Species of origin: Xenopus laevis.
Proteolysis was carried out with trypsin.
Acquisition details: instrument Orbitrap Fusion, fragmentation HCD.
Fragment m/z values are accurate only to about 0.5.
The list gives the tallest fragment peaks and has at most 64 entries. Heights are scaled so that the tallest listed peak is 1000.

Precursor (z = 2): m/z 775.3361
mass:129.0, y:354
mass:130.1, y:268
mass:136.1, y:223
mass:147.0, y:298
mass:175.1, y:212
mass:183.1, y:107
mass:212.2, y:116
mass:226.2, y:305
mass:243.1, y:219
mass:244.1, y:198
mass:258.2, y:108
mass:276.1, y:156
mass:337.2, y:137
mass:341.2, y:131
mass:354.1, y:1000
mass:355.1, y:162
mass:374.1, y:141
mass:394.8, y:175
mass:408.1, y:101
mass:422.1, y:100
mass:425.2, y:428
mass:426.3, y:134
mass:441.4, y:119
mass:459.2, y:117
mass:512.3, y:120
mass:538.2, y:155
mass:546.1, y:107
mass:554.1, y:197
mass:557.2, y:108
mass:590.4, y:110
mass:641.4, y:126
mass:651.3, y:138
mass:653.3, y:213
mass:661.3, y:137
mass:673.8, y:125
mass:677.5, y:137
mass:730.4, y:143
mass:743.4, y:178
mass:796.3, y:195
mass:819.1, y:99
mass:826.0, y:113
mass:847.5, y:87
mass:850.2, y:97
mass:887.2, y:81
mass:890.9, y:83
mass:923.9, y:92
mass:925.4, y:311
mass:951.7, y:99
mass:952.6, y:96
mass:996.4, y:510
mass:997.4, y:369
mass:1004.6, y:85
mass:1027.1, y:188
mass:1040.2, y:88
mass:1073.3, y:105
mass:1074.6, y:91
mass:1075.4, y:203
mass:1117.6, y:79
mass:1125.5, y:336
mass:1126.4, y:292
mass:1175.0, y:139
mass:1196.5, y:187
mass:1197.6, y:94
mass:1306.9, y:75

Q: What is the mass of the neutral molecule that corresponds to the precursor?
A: That works out to 1548.658 Da: (m/z − 1.00728) × 2.

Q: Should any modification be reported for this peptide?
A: Yes. Reportable: cyclisation to pyroglutamate on the N-terminus.

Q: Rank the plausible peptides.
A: [Gln->pyro-Glu]-QNQAEAEEEYVEK, probability 0.99

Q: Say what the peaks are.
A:
ion	m/z
y1	147.0
y2	276.1
y4	538.2
y6	796.3
y7	925.4
y8	996.4
y9	1125.5
y10	1196.5
b2	226.2
b3	354.1
b4	425.2
b5	554.1
y1-H2O	129.0
b3-NH3	337.2
b4-NH3	408.1
imm Y	136.1
b3 M+1	355.1
b4 M+1	426.3
y8 M+1	997.4
y9 M+1	1126.4
y10 M+1	1197.6

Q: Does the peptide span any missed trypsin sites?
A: No.

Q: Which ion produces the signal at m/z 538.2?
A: m/z 538.2 is due to y4, that is, the last 4 residues (YVEK), charge 1+.

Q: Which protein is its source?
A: Propionyl-CoA carboxylase beta chain, mitochondrial (pccb.L, Q6P7H8), residues 479 to 491 (other genes whose proteins hold it: 2).